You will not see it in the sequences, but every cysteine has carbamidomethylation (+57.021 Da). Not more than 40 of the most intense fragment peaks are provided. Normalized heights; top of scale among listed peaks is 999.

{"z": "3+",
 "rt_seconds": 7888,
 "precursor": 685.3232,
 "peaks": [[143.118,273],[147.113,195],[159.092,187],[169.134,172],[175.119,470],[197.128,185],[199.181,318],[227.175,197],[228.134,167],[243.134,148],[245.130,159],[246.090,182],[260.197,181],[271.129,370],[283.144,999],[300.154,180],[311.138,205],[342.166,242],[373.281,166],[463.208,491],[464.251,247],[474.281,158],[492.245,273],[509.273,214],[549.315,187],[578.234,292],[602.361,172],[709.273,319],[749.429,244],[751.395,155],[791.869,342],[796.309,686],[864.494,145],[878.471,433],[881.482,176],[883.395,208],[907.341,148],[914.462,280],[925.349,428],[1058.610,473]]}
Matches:
1) LLQFQDLTGLESMDQCR, probability 90%
PTMs: only the fixed ones | Calculated monoisotopic mass: 2052.9609 Da | Error: -6.4 ppm | Matched intensity: 32% | Cleavages seen: 7 of 16 | Organism: Dicentrarchus labrax
Fragment assignments: 796.31 [y6], 463.21 [y3], 175.12 [y1], 925.35 [y7], 709.27 [y5], 199.18 [a2], 578.23 [y4], 227.18 [b2], 300.15 [internal GLE], 907.34 [y7-H2O]

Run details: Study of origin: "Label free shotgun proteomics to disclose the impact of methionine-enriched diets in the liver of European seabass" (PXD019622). The sample was obtained from Dicentrarchus labrax. The sample: material: liver; time: 85 days of feeding. Proteins were digested with trypsin. MS/MS acquired on Q Exactive.